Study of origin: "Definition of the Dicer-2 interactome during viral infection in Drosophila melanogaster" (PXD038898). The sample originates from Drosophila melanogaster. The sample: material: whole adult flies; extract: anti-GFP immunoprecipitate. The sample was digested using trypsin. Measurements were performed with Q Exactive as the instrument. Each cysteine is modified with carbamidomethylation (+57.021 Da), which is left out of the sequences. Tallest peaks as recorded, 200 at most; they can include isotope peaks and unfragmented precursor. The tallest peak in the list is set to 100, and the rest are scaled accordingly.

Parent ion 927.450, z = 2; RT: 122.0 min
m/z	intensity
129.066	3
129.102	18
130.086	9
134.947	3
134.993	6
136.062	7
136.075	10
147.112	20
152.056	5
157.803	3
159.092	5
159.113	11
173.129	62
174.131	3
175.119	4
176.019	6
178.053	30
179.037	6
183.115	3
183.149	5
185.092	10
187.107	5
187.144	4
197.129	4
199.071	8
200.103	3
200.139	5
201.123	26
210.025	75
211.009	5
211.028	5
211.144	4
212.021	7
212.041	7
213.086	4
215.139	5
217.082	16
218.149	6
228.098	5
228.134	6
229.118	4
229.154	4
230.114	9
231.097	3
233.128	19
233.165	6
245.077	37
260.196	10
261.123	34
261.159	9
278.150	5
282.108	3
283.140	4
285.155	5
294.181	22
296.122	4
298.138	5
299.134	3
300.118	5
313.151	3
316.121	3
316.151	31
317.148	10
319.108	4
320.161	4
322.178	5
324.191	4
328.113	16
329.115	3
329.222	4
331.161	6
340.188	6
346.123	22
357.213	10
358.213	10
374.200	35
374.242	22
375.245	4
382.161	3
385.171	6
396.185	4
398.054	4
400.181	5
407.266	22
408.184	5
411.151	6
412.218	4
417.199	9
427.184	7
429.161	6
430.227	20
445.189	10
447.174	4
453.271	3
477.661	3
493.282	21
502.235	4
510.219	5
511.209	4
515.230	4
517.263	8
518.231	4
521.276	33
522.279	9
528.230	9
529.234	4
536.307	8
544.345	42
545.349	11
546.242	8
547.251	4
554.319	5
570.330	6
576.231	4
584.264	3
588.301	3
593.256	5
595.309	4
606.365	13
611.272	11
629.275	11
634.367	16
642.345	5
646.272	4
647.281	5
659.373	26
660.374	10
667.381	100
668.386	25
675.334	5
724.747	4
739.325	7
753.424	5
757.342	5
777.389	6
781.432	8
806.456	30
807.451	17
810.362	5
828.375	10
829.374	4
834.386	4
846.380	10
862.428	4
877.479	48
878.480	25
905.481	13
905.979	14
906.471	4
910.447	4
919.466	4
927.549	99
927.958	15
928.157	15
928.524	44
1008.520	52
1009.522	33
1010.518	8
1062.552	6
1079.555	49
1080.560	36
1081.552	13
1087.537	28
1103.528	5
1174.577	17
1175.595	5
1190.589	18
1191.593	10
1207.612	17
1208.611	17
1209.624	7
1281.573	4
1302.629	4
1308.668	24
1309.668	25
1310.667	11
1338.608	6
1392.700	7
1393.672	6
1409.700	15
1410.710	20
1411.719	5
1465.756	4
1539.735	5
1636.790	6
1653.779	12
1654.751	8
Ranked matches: {"SIDETTQAMAFDGINLK": "99%"}
Modified residues: none; Taxon: Drosophila melanogaster; Observed mass: 1852.885 Da
Ions assigned: 147.11 = y1 +K, 260.20 = y2 +L, 374.24 = y3 +N, 544.35 = y5 +GI, 659.37 = y6 +D, 877.48 = y8 +AF, 1008.52 = y9 +M, 1079.56 = y10 +A, 1207.61 = y11 +Q, 1308.67 = y12 +T, 1409.70 = y13 +T, 1653.78 = y15 +DE, 201.12 = b2 +SI, 316.15 = b3 +D, 445.19 = b4 +E, 546.24 = b5 +T, 647.28 = b6 +T, 846.38 = b8 +QA, 129.10 = y1-H2O, 130.09 = y1-NH3, 357.21 = y3-NH3, 642.35 = y6-NH3, 1190.59 = y11-NH3, 595.31 = y11-H2O²⁺, 1392.70 = y13-NH3, 183.12 = b2-H2O, 298.14 = b3-H2O, 427.18 = b4-H2O, 528.23 = b5-H2O, 629.28 = b6-H2O, 757.34 = b7-H2O, 828.38 = b8-H2O, 173.13 = a2, 417.20 = a4, 285.16 = GIN internal, 313.15 = TTQ-H2O internal, 328.11 = DET-H2O internal, 331.16 = TTQ internal, 346.12 = DET internal, 400.18 = DGIN internal, 447.17 = DETT internal, 174.13 = a2 iso1, 329.12 = DET-H2O internal iso1, 375.25 = y3 iso1, 529.23 = b5-H2O iso1, 545.35 = y5 iso1, 660.37 = y6 iso1, 829.37 = b8-H2O iso1, 878.48 = y8 iso1, 1009.52 = y9 iso1, 1010.52 = y9 iso2, 1080.56 = y10 iso1, 1191.59 = y11-NH3 iso1, 1208.61 = y11 iso1, 1209.62 = y11 iso2, 1309.67 = y12 iso1, 1310.67 = y12 iso2, 1410.71 = y13 iso1, 1411.72 = y13 iso2